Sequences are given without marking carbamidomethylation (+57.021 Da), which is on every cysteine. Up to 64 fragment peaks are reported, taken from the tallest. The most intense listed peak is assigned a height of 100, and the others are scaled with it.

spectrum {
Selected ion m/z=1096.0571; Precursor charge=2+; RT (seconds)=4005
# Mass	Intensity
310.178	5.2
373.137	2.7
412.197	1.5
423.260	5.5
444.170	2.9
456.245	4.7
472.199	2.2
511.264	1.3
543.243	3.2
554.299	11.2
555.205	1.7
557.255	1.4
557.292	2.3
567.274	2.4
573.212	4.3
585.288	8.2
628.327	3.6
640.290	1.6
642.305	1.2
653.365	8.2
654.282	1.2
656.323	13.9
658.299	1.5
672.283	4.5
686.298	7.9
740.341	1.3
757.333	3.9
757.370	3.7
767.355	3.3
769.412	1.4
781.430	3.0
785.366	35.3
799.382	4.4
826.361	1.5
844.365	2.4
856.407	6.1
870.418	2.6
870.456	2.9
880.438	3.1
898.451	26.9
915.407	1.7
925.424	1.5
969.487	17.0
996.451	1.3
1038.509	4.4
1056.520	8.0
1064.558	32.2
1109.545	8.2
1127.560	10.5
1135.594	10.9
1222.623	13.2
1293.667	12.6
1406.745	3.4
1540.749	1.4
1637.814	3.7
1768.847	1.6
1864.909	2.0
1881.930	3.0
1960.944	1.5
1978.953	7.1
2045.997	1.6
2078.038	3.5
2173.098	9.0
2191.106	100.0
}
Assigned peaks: none
Proposed peptides: unidentified
Precursor neutral mass: 2190.100 Da

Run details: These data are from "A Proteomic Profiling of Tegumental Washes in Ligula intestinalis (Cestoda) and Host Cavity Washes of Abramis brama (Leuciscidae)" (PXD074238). Sample conditions: extract: PBS wash with protease inhibitors. The digest was prepared with trypsin. The spectra were recorded on timsTOF Pro.